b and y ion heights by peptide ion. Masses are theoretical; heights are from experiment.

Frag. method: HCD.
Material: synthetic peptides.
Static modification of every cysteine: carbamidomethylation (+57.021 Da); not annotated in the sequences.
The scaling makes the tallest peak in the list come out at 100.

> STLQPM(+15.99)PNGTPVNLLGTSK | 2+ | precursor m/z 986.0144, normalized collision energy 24
771.403=100.0 y15^2+ / 1297.711=33.0 y13 / 1541.799=33.0 y15 / 430.230=16.0 b4 / 928.546=14.0 y9 / 392.214=11.0 y4 / 674.318=9.0 b6 / 835.433=9.0 y16^2+ / 302.171=5.0 b3 / 1086.615=5.0 y11 /
505.298=4.0 y5 / 732.425=4.0 y7 / 189.087=3.0 b2 / 234.145=3.0 y2 / 649.359=3.0 y13^2+ / 891.975=3.0 y17^2+ / 1043.483=3.0 b10 / 618.382=2.0 y6 / 1444.746=2.0 y14 / 1579.815=2.0 b15 /
335.193=1.0 y3 / 527.282=1.0 b5 / 722.877=1.0 y14^2+ / 885.413=1.0 b8 / 1200.658=1.0 y12 / 1466.731=1.0 b14

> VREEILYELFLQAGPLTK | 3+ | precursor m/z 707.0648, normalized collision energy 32
1032.536=100.0 b8 / 1145.620=67.0 b9 / 515.319=66.0 y5 / 586.356=61.0 y6 / 714.414=52.0 y7 / 740.430=51.0 b6 / 827.499=49.0 y8 / 974.567=41.0 y9 / 458.297=39.0 y4 / 1292.688=33.0 b10 /
248.160=30.0 y2 / 903.493=29.0 b7 / 516.772=25.0 b8^2+ / 627.346=16.0 b5 / 147.113=11.0 y1 / 573.314=10.0 b9^2+ / 1087.651=10.0 y10 / 1405.773=9.0 b11 / 452.250=7.0 b7^2+ / 514.262=7.0 b4 /
361.245=4.0 y3 / 646.848=4.0 b10^2+ / 370.719=3.0 b6^2+ / 414.253=3.0 y8^2+ / 1661.890=3.0 b14 / 802.938=2.0 b13^2+

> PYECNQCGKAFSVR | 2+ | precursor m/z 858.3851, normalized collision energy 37
924.472=100.0 y8 / 261.123=98.0 b2 / 175.119=90.0 y1 / 579.325=76.0 y5 / 508.288=62.0 y4 / 1166.573=57.0 y10 / 764.441=54.0 y7 / 1052.531=54.0 y9 / 1326.604=50.0 y11 / 390.166=44.0 b3 /
1455.647=42.0 y12 / 361.219=40.0 y3 / 274.187=23.0 y2 / 550.197=17.0 b4 / 707.420=17.0 y6

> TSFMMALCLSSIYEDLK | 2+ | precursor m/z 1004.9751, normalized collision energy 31
1227.593=100.0 y10 / 954.478=75.0 y8 / 1340.677=67.0 y11 / 667.330=62.0 y5 / 1411.714=57.0 y12 / 867.446=41.0 y7 / 336.155=39.0 b3 / 1067.562=37.0 y9 / 1542.754=27.0 y13 / 467.196=24.0 b4 /
504.266=21.0 y4 / 260.197=17.0 y2 / 780.414=17.0 y6 / 669.273=16.0 b6 / 147.113=15.0 y1 / 375.224=9.0 y3 / 189.087=5.0 b2 / 782.358=5.0 b7

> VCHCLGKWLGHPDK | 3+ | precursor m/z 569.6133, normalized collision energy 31
359.193=100.0 y3 / 724.367=89.0 y12^2+ / 553.273=58.0 y5 / 666.357=46.0 y6 / 804.382=45.0 y13^2+ / 852.436=41.0 y7 / 147.113=30.0 y1 / 260.106=27.0 b2 / 521.242=26.0 b8^2+ / 655.837=23.0 y11^2+ /
727.301=19.0 b6 / 674.824=18.0 b11^2+ / 397.165=17.0 b3 / 557.196=17.0 b4 / 262.140=14.0 y2 / 670.280=13.0 b5 / 426.722=12.0 y7^2+ / 855.396=12.0 b7 / 1150.637=12.0 y10 / 1037.553=9.0 y9 /
428.202=8.0 b7^2+ / 496.251=8.0 y4 / 780.864=7.0 b13^2+ / 490.769=3.0 y8^2+ / 519.280=3.0 y9^2+ / 577.784=3.0 b9^2+ / 606.294=3.0 b10^2+ / 1310.667=3.0 y11 / 333.682=2.0 y6^2+